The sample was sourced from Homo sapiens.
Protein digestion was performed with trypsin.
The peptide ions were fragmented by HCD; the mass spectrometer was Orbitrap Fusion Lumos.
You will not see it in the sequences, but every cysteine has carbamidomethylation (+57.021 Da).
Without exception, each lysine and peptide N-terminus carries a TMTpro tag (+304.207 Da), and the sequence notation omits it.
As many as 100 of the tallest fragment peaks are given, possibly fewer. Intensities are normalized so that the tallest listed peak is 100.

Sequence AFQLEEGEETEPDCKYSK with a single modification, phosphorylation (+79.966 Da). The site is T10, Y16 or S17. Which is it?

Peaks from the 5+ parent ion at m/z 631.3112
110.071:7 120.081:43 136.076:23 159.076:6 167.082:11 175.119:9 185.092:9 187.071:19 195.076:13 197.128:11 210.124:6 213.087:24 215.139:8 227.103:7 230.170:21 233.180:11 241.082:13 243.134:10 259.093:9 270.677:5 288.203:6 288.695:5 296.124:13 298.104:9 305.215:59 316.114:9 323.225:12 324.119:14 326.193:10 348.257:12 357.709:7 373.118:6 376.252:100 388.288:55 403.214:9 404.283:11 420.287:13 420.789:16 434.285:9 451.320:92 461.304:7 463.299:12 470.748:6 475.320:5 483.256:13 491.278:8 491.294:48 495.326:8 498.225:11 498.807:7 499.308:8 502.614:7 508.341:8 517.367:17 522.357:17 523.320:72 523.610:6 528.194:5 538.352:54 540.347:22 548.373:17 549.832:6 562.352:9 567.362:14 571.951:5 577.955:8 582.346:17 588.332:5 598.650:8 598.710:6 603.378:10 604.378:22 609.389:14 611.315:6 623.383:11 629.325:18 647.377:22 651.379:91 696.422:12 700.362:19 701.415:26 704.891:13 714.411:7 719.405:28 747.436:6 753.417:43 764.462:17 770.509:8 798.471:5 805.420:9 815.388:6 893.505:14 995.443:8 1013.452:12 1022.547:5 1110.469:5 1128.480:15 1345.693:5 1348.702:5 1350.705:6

The modification must be on T10, not on Y16, to fit y5^2+ at 647.377, y3 at 701.415 and y7^2+ at 753.417. On the basis of y2 at 538.352, y3 at 701.415 and y7^2+ at 753.417, the site that fits is T10, not S17. The modification resides on T10; written in full, AFQLEEGEET[+79.9663]EPDCKYSK.

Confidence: 0.99
Identified fragments: y1 at 451.320; y2 at 538.352; y3 at 701.415; y4^2+ at 567.362; y5^2+ at 647.377; y6^2+ at 704.891; y7^2+ at 753.417; y7^3+ at 502.614; b1 at 376.252; b2 at 523.320; b3 at 651.379; b4 at 764.462; b5 at 893.505; b6 at 1022.547; b4-NH3 at 747.436; a1 at 348.257; a2 at 495.326; a3 at 623.383; internal EG-CO at 159.076; internal PD-CO at 185.092; internal EG at 187.071; internal PD at 213.087; internal LE-CO at 215.139; internal EP at 227.103; internal EE-H2O at 241.082; internal LE at 243.134; internal EE at 259.093; internal EEG-H2O at 298.104; internal EEG at 316.114; internal PDC at 373.118; internal PDCK at 805.420; imm(F) at 120.081; imm(Y) at 136.076; whole tag at 305.215